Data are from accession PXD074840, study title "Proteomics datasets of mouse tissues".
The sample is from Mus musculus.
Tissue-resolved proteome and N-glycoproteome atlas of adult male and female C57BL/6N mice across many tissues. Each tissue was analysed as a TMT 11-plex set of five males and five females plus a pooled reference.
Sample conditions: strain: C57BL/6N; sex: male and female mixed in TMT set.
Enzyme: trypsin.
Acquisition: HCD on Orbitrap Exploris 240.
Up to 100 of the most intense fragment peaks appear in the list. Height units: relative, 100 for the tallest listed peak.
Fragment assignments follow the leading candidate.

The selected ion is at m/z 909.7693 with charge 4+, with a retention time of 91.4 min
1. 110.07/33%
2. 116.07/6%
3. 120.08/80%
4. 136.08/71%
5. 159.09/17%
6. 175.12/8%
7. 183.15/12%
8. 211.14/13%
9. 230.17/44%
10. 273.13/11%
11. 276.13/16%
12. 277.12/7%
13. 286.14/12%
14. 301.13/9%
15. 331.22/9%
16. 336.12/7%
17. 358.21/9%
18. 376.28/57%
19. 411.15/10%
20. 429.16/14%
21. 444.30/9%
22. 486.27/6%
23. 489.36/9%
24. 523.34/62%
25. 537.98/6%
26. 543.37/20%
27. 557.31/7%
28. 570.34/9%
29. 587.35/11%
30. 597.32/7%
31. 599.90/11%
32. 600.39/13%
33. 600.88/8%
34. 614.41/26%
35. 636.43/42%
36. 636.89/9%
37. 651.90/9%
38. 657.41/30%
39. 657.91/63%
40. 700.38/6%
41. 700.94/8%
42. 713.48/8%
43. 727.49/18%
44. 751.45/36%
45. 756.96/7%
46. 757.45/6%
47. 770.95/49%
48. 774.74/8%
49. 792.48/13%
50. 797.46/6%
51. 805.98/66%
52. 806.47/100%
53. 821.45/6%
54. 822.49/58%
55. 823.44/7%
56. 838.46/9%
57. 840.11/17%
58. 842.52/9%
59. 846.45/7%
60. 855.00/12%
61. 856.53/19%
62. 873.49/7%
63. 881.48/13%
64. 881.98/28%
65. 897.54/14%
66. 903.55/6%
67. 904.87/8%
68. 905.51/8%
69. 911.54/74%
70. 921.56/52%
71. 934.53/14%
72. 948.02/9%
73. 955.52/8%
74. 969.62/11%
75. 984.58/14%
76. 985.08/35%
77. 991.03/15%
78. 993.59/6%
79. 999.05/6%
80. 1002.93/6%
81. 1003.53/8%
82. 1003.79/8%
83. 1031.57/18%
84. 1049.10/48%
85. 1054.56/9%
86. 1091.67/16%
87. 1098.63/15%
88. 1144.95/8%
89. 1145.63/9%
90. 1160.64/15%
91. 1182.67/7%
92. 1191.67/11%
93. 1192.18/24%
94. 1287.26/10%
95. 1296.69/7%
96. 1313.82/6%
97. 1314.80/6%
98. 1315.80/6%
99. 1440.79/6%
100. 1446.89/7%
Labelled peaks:
  120.08 immonium F
  136.08 immonium Y
  183.15 internal PI-CO
  211.14 internal PI
  230.17 tag ion
  276.13 internal FQ
  286.14 internal VAD
  331.22 b1
  336.12 internal DYG
  358.21 internal PIF
  376.28 y1
  444.30 b2
  486.27 internal PIFQ
  523.34 y2
  543.37 b3
  600.39 b7++
  614.41 b4
  636.43 y3
  657.41 internal AIN(+0.98)K(+229.16)
  657.91 b8++
  727.49 b5
  751.45 y4
  770.95 b10++
  797.46 b11-H2O++
  806.47 b11++
  822.49 y5
  842.52 b6
  855.00 b12++
  903.55 y6-H2O
  905.51 prec-NH3++++
  911.54 b13++
  921.56 y6
  985.08 b14++
  1049.10 b15++
  1091.67 y8
  1098.63 b16++
  1182.67 b18-H2O++
  1191.67 b18++
  1192.18 b18++ iso1
  1314.80 b8
  1315.80 b8 iso1
  1440.79 y11
Possible peptides:
1. (+229.16)-TIVAIN(+0.98)K(+229.16)DPEAPIFQVADYGIVADLFK(+229.16), 0.99
Matched intensity: 65%
Bonds covered: 23 of 26
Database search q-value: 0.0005
Taxon: Mus musculus
Stretches of unproven order: P9-E10, A17-D18, G20-I21